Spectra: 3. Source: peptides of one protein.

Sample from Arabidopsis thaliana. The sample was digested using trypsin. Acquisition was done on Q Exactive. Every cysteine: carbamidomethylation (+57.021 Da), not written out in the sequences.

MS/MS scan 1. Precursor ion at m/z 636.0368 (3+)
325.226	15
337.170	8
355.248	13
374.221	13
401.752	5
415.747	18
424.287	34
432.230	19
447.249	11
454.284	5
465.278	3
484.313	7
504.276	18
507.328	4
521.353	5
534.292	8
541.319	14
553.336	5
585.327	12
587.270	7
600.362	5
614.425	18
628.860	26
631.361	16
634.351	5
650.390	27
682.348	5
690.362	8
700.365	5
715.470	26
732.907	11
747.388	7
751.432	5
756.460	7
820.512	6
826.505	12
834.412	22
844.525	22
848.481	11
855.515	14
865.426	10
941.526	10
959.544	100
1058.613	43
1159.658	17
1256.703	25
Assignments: y5 = 614.425, y6 +T = 715.470, y7 +E = 844.525, y8 +D = 959.544, y9 +V = 1058.613, y10 +T = 1159.658, y11 +P = 1256.703, y11++ = 628.860, b3 +PVK = 325.226, b4 +V = 424.287, b5 +P = 521.353, b6 +E = 650.390, b7++ +P = 374.221, b8 +T = 848.481, y4-NH3 = 484.313, y7-H2O = 826.505, y8-H2O = 941.526, y13-H2O++ = 732.907, b8-H2O++ = 415.747, b9-H2O++ = 465.278
First choice: PVKVPEPTVDETIQILK (prob. 0.99)

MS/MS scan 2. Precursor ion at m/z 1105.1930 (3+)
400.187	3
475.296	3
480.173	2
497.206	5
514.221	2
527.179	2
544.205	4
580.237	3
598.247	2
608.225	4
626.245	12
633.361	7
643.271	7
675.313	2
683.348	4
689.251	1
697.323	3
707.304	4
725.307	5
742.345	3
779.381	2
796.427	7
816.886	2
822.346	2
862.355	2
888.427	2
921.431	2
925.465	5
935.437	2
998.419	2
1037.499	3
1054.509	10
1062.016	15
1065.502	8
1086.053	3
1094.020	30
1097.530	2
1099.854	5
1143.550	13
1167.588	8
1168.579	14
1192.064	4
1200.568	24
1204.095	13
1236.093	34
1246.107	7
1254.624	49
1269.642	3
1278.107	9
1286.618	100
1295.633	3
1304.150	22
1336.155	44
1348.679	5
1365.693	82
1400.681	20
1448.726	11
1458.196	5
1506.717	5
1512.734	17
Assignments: y4 = 475.296, y6 +GT = 633.361, y7 +Y = 796.427, y8 +E = 925.465, y9 +E = 1054.509, y10 +L = 1167.588, y12 +PT = 1365.693, y12++ = 683.348, y13 +M[+15.9949] = 1512.734, y20++ = 1065.502, y21++ +G = 1094.020, y22++ +V = 1143.550, y23++ +N = 1200.568, y24++ +A = 1236.093, y25++ +T = 1286.618, y26++ +V = 1336.155, y27++ +E = 1400.681, b4 = 400.187, b5 +N = 514.221, b6 +E = 643.271, b7 +V = 742.345, y7-NH3 = 779.381, y9-NH3 = 1037.499, y12-NH3 = 1348.679, y13-CH4SO = 1448.726, y21-CH4SO++ = 1062.016, y23-CH4SO++ = 1168.579, y23-NH3++ = 1192.064, y24-CH4SO++ = 1204.095, y25-CH4SO++ = 1254.624, y25-NH3++ = 1278.107, y26-CH4SO++ = 1304.150, b5-NH3 = 497.206, b6-NH3 = 626.245, b7-NH3 = 725.307
First choice: VGENNEVTANVGGGSSSNKM[+15.9949]PTLEEYGTNLTK (prob. 0.99)

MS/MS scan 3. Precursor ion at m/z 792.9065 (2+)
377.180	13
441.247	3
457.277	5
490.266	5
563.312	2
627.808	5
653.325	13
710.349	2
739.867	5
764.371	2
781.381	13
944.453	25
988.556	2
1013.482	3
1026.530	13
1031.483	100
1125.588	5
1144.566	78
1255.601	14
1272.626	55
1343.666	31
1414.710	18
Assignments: y3 +SDR = 377.180, y4 +I = 490.266, y5 +Y = 653.325, y6 +Q = 781.381, y7 +Y = 944.453, y8 +S = 1031.483, y9 +L = 1144.566, y10 +Q = 1272.626, y11 +A = 1343.666, y12 +A = 1414.710, b5 = 441.247, y6-NH3 = 764.371, y8-H2O = 1013.482, y10-NH3 = 1255.601, y10-H2O++ = 627.808
First choice: VAAAQLSYQYISDR (prob. 0.99)

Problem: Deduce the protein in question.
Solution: Chaperone protein ClpC1, chloroplastic (CLPC1, Q9FI56).

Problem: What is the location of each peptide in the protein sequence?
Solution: VGENNEVTANVGGGSSSNKMPTLEEYGTNLTK (235-266), PVKVPEPTVDETIQILK (430-446), VAAAQLSYQYISDR (466-479).

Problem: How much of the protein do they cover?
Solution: 63 of 929 residues covered (7%).